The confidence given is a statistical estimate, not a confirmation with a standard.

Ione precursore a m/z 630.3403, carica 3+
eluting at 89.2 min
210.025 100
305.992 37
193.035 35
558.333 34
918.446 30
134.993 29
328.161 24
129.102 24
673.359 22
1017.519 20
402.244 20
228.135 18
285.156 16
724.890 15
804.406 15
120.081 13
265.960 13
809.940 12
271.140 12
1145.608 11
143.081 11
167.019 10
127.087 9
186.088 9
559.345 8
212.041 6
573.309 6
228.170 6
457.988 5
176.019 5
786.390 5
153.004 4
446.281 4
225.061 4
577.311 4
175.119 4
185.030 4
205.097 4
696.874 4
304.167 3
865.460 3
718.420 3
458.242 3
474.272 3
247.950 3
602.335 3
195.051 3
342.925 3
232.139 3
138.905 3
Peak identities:
- 175.119: y1 +R
- 232.139: y2 +G
- 402.244: y4 +GI
- 558.333: y6 +GV
- 673.359: y7 +D
- 804.406: y8 +M
- 918.446: y9 +N
- 1017.519: y10 +V
- 1145.608: y11 +K
- 573.309: y11++
- 724.890: y14++ +GFV
- 809.940: y16++ +GL
- 143.081: b1 +(+43.01)-V
- 271.140: b2 +Q
- 328.161: b3 +G
- 786.390: y8-H2O
- 865.460: y17-NH3++
- 186.088: int(QG)
- 205.097: int(GF)
- 228.135: int(GLG)
- 228.170: int(VK)
- 304.167: int(GFV)
- 120.081: immonium F
Top candidate: (+43.01)-VQGLGFVKVNMDGVGIGR [good, 85%]
PTMs: carbamylation on the N-terminus; Chemical formula: C82H137N25O24S; Calculated mass: 1887.9989 Da; Mass error: +0.1 ppm; Bonds covered: 13 of 17; Measured neutral mass: 1887.999 Da; Stretches of unproven order: G5-V7, G13-V14, G15-I16

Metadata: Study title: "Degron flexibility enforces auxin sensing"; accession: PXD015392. Sampled organism(s): Arabidopsis thaliana. Digestion of the proteins employed trypsin. Mass spectrometer: Q Exactive Plus.